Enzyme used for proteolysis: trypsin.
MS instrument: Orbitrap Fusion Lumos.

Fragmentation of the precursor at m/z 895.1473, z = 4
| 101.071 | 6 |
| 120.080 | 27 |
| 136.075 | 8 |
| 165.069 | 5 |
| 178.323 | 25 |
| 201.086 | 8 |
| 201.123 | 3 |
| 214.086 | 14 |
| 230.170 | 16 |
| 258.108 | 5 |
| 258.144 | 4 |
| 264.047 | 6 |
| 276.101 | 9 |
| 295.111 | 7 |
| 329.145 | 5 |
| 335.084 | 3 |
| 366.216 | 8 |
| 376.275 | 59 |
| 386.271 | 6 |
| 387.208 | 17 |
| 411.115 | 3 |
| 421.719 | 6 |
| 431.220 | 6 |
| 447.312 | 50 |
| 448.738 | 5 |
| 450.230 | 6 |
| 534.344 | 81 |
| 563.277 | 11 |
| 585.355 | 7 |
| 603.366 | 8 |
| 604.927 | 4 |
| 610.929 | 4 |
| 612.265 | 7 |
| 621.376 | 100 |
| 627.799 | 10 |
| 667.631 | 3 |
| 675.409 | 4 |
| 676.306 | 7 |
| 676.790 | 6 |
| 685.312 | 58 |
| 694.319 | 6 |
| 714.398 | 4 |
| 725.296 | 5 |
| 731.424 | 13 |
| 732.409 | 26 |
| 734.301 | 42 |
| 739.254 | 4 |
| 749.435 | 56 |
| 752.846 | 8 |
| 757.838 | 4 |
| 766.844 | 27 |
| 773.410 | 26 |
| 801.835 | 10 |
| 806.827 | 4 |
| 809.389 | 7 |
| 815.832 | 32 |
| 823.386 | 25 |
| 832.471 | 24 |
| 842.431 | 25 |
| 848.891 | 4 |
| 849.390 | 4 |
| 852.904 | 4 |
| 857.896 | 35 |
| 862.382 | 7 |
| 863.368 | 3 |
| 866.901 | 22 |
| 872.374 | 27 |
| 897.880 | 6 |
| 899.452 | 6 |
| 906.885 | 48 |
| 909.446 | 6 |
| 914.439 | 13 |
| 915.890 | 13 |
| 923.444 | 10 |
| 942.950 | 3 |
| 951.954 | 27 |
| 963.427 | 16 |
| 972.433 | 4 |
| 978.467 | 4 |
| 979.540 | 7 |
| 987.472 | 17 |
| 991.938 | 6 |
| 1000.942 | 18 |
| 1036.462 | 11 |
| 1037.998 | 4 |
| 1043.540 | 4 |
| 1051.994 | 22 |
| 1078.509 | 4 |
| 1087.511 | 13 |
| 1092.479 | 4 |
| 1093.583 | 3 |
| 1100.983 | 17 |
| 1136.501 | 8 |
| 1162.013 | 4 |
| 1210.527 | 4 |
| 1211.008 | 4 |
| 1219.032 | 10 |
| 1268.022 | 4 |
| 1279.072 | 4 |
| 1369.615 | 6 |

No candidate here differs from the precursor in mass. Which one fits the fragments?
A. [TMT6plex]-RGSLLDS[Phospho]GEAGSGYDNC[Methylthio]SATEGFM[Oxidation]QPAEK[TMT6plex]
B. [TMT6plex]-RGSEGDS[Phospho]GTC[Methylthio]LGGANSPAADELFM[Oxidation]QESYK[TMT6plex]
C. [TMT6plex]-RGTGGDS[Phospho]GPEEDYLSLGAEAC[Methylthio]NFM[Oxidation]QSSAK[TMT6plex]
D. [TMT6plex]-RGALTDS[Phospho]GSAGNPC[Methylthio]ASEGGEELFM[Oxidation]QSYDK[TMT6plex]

Answer C: [TMT6plex]-RGTGGDS[Phospho]GPEEDYLSLGAEAC[Methylthio]NFM[Oxidation]QSSAK[TMT6plex]. b and y ions with a match: 2 for A, 3 for B, 23 for C and 2 for D.

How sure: high, 99%
Identified fragments: 376.275 (y1), 447.312 (y2), 534.344 (y3), 621.376 (y4), 749.435 (y5), 448.738 (y6++), 1043.540 (y7), 386.271 (b1), 773.410 (b6), 387.208 (b6++), 612.265 (b10++), 676.790 (b11++), 734.301 (b12++), 815.832 (b13++), 872.374 (b14++), 915.890 (b15++), 972.433 (b16++), 1000.942 (b17++), 1036.462 (b18++), 1100.983 (b19++), 1136.501 (b20++), 1211.008 (b21++), 1268.022 (b22++), 603.366 (y4-H2O), 731.424 (y5-H2O), 732.409 (y5-NH3), 366.216 (y5-H2O++), 832.471 (y6-CH4SO), 979.540 (y7-CH4SO), 1093.583 (y8-CH4SO), 842.431 (b7-H3PO4), 421.719 (b7-H3PO4++), 899.452 (b8-H3PO4), 450.230 (b8-H3PO4++), 563.277 (b10-H3PO4++), 627.799 (b11-H3PO4++), 1369.615 (b12-H3PO4), 685.312 (b12-H3PO4++), 725.296 (b12-H2O++), 766.844 (b13-H3PO4++), 806.827 (b13-H2O++), 823.386 (b14-H3PO4++), 863.368 (b14-H2O++), 866.901 (b15-H3PO4++), 906.885 (b15-H2O++), 923.444 (b16-H3PO4++), 963.427 (b16-H2O++), 951.954 (b17-H3PO4++), 991.938 (b17-H2O++), 987.472 (b18-H3PO4++), 1051.994 (b19-H3PO4++), 1092.479 (b19-NH3++), 1087.511 (b20-H3PO4++), 1162.013 (b21-H3PO4++), 1219.032 (b22-H3PO4++), 201.086 (AE internal), 201.123 (LS internal), 258.108 (GAE internal), 258.144 (SLG internal), 264.047 (C[Methylthio]N internal), 276.101 (M[Oxidation]Q internal), 295.111 (FM[Oxidation] internal), 329.145 (GAEA internal), 335.084 (AC[Methylthio]N internal), 411.115 (C[Methylthio]NF internal), 101.071 (imm Q), 120.080 (imm F), 136.075 (imm Y), 230.170 (cleaved tag)